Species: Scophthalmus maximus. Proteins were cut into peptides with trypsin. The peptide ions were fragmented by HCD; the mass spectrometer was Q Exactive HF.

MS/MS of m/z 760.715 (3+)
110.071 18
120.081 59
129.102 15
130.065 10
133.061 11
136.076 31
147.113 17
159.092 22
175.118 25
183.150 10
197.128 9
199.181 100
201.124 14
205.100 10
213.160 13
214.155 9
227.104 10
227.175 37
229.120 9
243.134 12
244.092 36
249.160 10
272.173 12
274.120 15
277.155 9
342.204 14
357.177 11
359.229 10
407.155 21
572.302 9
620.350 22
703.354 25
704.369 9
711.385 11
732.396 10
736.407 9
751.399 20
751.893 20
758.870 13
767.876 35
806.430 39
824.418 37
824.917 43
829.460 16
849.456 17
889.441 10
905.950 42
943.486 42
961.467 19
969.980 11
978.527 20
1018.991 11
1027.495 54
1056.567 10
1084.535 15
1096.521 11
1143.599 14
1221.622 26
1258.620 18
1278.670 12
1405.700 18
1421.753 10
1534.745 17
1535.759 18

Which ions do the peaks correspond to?
  175.118 y1+
  620.350 y5+
  806.430 y6+
  943.486 y7+
  1056.567 y8+
  1143.599 y9+
  572.302 y9++
  1258.620 y10+
  1405.700 y11+
  703.354 y11++
  1534.745 y12+
  767.876 y12++
  824.418 y13++
  905.950 y14++
  969.980 y15++
  1027.495 y16++
  227.175 b2+
  342.204 b3+
  758.870 y12-H2O++
  961.467 y15-NH3++
  199.181 a2+
  201.124 internal-SL
  229.120 internal-LD
  243.134 internal-LE
  244.092 internal-DQ
  249.160 internal-YL-CO
  277.155 internal-YL
  357.177 internal-LDQ
  407.155 internal-DQY
  110.071 Imm-H
  120.081 Imm-F
  136.076 Imm-Y
  159.092 Imm-W
  824.917 y13++ isotope
  1535.759 y12+ isotope

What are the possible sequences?
LLDQYLEFDSLHWFQAVR, 90%